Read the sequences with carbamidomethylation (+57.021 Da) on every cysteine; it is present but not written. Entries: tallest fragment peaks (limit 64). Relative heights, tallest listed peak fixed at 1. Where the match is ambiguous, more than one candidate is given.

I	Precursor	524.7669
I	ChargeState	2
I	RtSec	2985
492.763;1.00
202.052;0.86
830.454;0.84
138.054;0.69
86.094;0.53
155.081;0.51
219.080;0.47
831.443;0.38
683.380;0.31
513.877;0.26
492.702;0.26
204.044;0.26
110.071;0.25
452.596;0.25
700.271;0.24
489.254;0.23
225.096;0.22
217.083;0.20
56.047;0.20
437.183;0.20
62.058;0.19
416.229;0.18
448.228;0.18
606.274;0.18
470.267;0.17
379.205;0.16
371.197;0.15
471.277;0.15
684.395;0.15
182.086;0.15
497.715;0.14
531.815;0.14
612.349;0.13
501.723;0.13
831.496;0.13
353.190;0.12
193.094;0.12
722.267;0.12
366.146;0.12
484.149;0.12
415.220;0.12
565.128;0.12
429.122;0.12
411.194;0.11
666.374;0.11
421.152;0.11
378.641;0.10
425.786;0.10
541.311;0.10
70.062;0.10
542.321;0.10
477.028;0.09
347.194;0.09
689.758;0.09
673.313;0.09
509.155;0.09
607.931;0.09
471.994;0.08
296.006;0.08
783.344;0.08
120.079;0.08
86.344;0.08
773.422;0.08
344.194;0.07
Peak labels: 371.197 y3; 470.267 y4; 541.311 y5; 612.349 y6; 683.380 y7; 830.454 y8; 489.254 y9++; 219.080 b2; 366.146 b3; 437.183 b4; 353.190 y3-H2O; 155.081 b2-CH4SO; 492.763 parent-CH4SO++; 110.071 immonium H; 120.079 immonium F
Proposed peptide: AM(+15.99)FAAAVHSK (99%)
Chemical formula: C46H73N13O13S
Share of listed intensity explained: 35%
Source protein: ABC transporter substrate-binding protein (oppA, I3R270)
Protein positions: 202-211
Organism: Haloferax mediterranei
Measured neutral mass: 1047.519 Da

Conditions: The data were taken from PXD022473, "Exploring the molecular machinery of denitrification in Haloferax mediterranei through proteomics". Material from Haloferax mediterranei ATCC 33500 was analysed. Conditions of this sample: strain: R-4 (ATCC 33500); material: membrane fraction (detergent micelles); genotype: wild type; treatment: anaerobic with 50 mM nitrate (denitrifying); time: 6 days anaerobic incubation; medium: 20% salt water with 0.5% yeast extract; extract: Triton X-100 solubilised membrane proteins; method: reversed-phase peptide LC, positive ESI QTOF, Auto MS/MS. The protease here was trypsin. Fragmentation technique: CID.